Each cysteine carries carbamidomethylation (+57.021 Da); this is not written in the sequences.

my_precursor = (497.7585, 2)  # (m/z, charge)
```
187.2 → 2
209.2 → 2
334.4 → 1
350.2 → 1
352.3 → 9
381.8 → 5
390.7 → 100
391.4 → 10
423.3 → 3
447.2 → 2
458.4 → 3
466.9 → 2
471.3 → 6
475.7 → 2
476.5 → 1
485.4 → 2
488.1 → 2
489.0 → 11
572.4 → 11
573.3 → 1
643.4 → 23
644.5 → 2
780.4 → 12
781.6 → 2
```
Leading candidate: TLHASYFR
How sure: very high
Modifications: none | Molecular formula: C46H67N13O12 | Calculated monoisotopic mass: 993.5032 Da | Mass error: -0.8 ppm | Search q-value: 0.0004 | Observed mass: 993.502 Da
Fragment ions: a2 (187.2), b3 (352.3), y6-H2O++ (381.8), y6++ (390.7), b4 (423.3), y3 (485.4), parent-H2O++ (489.0), y4 (572.4), y4 M+1 (573.3), y5 (643.4), y5 M+1 (644.5), y6 (780.4), y6 M+1 (781.6)

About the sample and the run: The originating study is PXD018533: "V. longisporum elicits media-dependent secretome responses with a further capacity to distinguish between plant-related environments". This one is from Verticillium longisporum. Conditions of this sample: strain: Vl43; material: culture supernatant (exoproteome); medium: simulated xylem medium; time: 4 days in test medium after 4 days pre-culture. Cleavage enzyme: trypsin. For these measurements the instrument was LTQ Orbitrap Velos and fragmentation was done by CID. The fragment scans are low resolution (about ±0.5 m/z).